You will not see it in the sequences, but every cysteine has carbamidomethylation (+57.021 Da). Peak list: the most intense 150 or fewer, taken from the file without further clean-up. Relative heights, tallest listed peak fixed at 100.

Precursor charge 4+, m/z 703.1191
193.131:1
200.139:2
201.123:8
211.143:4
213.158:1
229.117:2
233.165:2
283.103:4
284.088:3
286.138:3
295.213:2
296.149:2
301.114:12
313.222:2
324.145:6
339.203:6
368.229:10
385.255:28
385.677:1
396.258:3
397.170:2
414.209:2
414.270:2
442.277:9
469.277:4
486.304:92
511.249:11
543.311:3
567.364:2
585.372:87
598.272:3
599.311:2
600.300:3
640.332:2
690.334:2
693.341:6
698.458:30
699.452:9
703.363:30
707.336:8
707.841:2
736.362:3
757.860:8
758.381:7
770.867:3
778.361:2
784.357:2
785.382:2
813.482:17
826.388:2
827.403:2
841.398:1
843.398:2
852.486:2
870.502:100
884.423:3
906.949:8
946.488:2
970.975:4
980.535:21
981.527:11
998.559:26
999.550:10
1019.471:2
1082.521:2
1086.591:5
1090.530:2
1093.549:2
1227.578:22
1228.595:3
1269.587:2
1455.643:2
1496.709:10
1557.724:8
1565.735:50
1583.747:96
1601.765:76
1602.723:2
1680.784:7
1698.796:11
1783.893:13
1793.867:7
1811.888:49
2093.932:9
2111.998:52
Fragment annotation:
385.26  y3
193.13  y3(2+)
486.30  y4
585.37  y5
698.46  y6
813.48  y7
870.50  y8
998.56  y9
200.14  b2
313.22  b3
414.27  b4
543.31  b5
946.49  b9
1090.53  b11
1227.58  b12
707.34  b13(2+)
757.86  b14(2+)
1601.77  b15
1698.80  b16
1811.89  b17
2112.00  b20
368.23  y3-NH3
469.28  y4-NH3
567.36  y5-H2O
852.49  y8-H2O
980.54  y9-H2O
295.21  b3-H2O
396.26  b4-H2O
640.33  b6-NH3
414.21  b8-H2O(2+)
1496.71  b14-H2O
1583.75  b15-H2O
1680.78  b16-H2O
841.40  b16-NH3(2+)
1793.87  b17-H2O
1783.89  a17
201.12  internal VT
211.14  internal PI
213.16  internal LV
229.12  internal DL
286.14  internal TSP
296.15  internal HW-CO
301.11  internal QGD
324.15  internal HW
339.20  internal PIQ
511.25  internal PIQGD
707.84  b13(2+) isotope
Candidate: KAITENTSTSGHWTSPIQGDLVTPLR
Chance of being right: 99%
Next best: n/a
Chemical formula: C122H197N35O41
Monoisotopic mass: 2808.4406 Da
Bonds covered: 18 of 25
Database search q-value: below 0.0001
Protein match: Uncharacterized protein (SMACR_00434, A0A8S8ZMK9)
Location: 86-111
Species: Sordaria macrospora
Precursor neutral mass: 2808.447 Da
Order not shown by the fragments: K1-A2, N6-T9, S10-G11, P24-R26

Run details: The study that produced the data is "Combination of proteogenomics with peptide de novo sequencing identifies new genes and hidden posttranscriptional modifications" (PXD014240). The sample material stems from Sordaria macrospora. Digested with trypsin.